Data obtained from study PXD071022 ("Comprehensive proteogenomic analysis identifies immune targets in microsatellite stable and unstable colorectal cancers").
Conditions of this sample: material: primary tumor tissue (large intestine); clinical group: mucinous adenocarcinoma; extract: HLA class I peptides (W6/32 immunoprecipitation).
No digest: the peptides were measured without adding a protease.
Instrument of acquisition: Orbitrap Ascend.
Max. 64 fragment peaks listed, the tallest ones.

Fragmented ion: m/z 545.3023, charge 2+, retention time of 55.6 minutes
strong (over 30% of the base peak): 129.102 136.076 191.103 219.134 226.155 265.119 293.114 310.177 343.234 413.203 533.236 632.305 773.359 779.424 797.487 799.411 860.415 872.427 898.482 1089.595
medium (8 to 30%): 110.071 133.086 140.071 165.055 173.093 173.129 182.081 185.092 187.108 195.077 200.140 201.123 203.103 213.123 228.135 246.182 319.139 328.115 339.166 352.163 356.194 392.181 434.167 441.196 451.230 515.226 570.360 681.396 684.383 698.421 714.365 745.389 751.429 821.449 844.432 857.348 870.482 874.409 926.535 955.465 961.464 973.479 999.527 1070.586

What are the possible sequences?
{"YEVQQVPKV": "very high, 99%"}

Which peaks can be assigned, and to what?
246.182 y2, 343.234 y3, 570.360 y5, 698.421 y6, 797.487 y7, 926.535 y8, 293.114 b2, 392.181 b3, 844.432 b7, 681.396 y6-NH3, 265.119 a2, 1089.595 precursor, 356.194 internal-VQQ, 136.076 imm. Y
Looks chimeric with: ETDIVVDHY/2 at m/z 545.76, with 182.081 y1, 319.139 y2, 434.167 y3, 533.236 y4, 632.305 y5, 745.389 y6, 860.415 y7, 961.464 y8